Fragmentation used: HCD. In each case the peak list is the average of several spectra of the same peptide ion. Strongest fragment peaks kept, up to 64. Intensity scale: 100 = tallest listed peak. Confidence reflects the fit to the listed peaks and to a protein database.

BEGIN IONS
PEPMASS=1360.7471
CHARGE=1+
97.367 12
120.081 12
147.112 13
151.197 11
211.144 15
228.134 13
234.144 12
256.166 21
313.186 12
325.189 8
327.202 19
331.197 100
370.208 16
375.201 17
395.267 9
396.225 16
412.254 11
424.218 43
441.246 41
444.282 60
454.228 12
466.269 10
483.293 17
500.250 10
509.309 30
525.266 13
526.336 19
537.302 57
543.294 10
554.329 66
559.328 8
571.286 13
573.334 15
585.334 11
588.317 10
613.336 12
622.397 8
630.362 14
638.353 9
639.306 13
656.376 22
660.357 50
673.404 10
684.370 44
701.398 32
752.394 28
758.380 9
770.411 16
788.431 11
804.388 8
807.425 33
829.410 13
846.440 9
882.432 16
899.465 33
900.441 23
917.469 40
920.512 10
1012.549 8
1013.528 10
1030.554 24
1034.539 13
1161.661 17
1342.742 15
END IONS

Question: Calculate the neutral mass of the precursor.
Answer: A neutral mass of 1359.740 Da follows from (m/z − 1.00728) × 1.

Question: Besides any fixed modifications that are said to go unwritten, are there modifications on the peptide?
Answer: No modification to report.

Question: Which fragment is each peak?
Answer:
147.112,y_1 +K
234.144,y_2 +S
331.197,y_3 +P
444.282,y_4 +L
660.357,y_6 +SE
807.425,y_7 +F
920.512,y_8 +L
256.166,b_3 +AAL
327.202,b_4 +A
441.246,b_5 +N
554.329,b_6 +L
701.398,b_7 +F
788.431,b_8 +S
917.469,b_9 +E
1030.554,b_10 +L
313.186,y_3-H2O
537.302,b_6-NH3
684.370,b_7-NH3
899.465,b_9-H2O
900.441,b_9-NH3
1012.549,b_10-H2O
1013.528,b_10-NH3
526.336,a_6
673.404,a_7
1342.742,precursor-H2O
211.144,internal LP
228.134,internal NL
370.208,internal ALAN
375.201,internal NLF
412.254,internal LANL
120.081,immonium F

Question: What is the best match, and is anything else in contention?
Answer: AALANLFSELPSK
Assignment confidence: 0.99
Runners-up: none in contention

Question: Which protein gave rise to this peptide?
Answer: tRNA-modifying protein YgfZ (ygfZ, P0ADE8), residues 127 to 139.